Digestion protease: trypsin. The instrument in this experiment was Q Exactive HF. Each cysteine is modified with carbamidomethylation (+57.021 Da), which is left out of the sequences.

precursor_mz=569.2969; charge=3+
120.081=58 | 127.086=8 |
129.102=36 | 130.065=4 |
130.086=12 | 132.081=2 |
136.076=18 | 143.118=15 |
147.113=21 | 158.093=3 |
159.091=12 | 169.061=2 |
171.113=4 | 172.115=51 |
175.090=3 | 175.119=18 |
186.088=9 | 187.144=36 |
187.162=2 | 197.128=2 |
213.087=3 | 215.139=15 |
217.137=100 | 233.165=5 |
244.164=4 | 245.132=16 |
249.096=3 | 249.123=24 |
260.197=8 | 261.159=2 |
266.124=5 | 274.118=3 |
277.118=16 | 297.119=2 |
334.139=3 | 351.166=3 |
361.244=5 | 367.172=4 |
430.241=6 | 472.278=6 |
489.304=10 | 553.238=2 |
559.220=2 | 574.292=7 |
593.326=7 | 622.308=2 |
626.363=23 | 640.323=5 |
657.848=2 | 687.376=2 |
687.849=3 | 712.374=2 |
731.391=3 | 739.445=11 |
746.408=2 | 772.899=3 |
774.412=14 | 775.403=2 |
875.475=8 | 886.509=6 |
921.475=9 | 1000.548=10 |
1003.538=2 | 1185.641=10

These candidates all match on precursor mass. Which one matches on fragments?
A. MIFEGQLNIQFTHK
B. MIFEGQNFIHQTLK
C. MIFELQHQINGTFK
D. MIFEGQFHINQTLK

Answer: B

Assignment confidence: firm, 99%
Fragment ions: 217.14 = a2+ | 120.08 = immonium F | 129.10 = y1-H2O+ | 187.14 = TL-CO internal | 249.12 = FE-CO internal | 626.36 = y5+ | 147.11 = y1+ | 245.13 = b2+ | 277.12 = FE internal | 215.14 = TL internal | 130.09 = y1-NH3+ | 739.45 = y6+ | 1000.55 = y8+ | 1185.64 = y10+ | 489.30 = y4+ | 186.09 = GQ internal | 260.20 = y2+ | 593.33 = y10++ | 886.51 = y7+ | 472.28 = y4-NH3+ | 361.24 = y3+ | 266.12 = HQ internal | 233.17 = IF-CO internal | 367.17 = HQT internal | 334.14 = FEG internal | 158.09 = GQ-CO internal | 197.13 = TL-H2O internal | 657.85 = y11++ | 261.16 = IF internal